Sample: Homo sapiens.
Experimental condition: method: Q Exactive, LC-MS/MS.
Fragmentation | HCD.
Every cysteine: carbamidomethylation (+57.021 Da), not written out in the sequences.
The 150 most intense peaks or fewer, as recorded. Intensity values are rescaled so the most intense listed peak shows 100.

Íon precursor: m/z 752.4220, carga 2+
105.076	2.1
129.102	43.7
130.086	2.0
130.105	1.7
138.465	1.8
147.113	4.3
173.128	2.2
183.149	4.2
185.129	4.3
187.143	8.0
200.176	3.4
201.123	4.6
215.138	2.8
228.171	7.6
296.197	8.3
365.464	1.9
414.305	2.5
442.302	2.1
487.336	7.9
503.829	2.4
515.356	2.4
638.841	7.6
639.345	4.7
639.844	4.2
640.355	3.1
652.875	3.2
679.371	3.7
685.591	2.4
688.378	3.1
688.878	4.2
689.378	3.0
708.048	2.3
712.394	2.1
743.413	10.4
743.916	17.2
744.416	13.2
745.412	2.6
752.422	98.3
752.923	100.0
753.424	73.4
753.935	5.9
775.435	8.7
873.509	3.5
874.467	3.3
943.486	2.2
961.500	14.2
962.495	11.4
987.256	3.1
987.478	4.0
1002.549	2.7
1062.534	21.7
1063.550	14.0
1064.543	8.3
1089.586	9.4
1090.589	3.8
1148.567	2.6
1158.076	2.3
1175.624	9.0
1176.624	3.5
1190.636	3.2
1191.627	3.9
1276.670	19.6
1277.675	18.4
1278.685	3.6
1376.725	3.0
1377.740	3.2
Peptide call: KVTLTSEEEARLK (very high)
Modifications: none; Elemental formula: C64H114N18O23; Matched intensity: 81%; Protein match: L-lactate dehydrogenase A chain (LDHA, P00338); Neutral mass: 1502.829 Da; Order taken from the database: A10-L12
Peak identities: 147.11 (y1), 487.34 (y4), 874.47 (y7), 961.50 (y8), 1062.53 (y9), 1175.62 (y10), 1276.67 (y11), 638.84 (y11++), 688.38 (y12++), 228.17 (b2), 442.30 (b4), 679.37 (b12++), 129.10 (y1-H2O), 130.09 (y1-NH3), 943.49 (y8-H2O), 200.18 (a2), 414.31 (a4), 743.41 (precursor-H2O++), 743.92 (precursor-NH3++), 752.42 (precursor++), 173.13 (int VT-CO), 187.14 (int TL-CO), 201.12 (int VT), 215.14 (int TL), 130.11 (y1-H2O M+1), 639.35 (y11++ M+1), 639.84 (y11++ M+2), 688.88 (y12++ M+1), 689.38 (y12++ M+2), 744.42 (precursor-NH3++ M+1), 752.92 (precursor++ M+1), 753.42 (precursor++ M+2), 962.50 (y8 M+1), 1176.62 (y10 M+1), 1277.68 (y11 M+1), 1278.69 (y11 M+2)